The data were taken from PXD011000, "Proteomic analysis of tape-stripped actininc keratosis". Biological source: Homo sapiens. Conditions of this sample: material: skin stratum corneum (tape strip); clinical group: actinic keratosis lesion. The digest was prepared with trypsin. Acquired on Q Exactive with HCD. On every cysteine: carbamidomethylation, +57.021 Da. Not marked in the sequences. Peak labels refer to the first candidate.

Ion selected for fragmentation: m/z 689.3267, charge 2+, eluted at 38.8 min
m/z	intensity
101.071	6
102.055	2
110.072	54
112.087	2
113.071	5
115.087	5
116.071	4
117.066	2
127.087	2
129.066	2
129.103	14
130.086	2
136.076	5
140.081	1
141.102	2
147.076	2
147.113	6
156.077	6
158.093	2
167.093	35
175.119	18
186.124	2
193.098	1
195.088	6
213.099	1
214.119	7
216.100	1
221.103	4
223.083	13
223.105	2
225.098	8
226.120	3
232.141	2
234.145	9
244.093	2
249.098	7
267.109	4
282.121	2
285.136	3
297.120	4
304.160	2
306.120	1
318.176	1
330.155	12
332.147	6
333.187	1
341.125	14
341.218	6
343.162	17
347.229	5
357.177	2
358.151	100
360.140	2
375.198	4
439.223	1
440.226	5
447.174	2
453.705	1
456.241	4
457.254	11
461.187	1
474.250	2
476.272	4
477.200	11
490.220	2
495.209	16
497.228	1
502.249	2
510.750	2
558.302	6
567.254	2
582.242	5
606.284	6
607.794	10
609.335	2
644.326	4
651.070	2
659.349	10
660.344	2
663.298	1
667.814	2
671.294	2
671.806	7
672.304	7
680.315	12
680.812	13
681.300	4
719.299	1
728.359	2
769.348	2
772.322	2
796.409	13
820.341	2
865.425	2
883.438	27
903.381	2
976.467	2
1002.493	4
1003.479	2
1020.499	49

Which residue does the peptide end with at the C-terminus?
The residue is arginine (R).

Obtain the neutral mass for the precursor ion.
It comes to 1376.639 Da, via (m/z − 1.00728) × 2.

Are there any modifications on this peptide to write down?
No modification to report.

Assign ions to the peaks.
175.119 is y1; 232.141 is y2; 457.254 is y4; 558.302 is y5; 659.349 is y6; 796.409 is y7; 883.438 is y8; 1020.499 is y9; 510.750 is y9^2; 358.151 is b3; 495.209 is b4; 582.242 is b5; 719.299 is b6; 820.341 is b7; 158.093 is y1-NH3; 440.226 is y4-NH3; 865.425 is y8-H2O; 1002.493 is y9-H2O; 1003.479 is y9-NH3; 477.200 is b4-H2O; 903.381 is b8-H2O; 193.098 is a2; 330.155 is a3; 680.315 is p-H2O^2; 680.812 is p-NH3^2; 225.098 is HS internal; 226.120 is PQ internal; 101.071 is imm(Q); 110.072 is imm(H); 112.087 is imm(R-NH3); 136.076 is imm(Y)

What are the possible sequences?
GYHHSHTTPQGR, 99%

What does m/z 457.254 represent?
The peak at m/z 457.254 is y4: the last 4 residues (PQGR), charge 1+.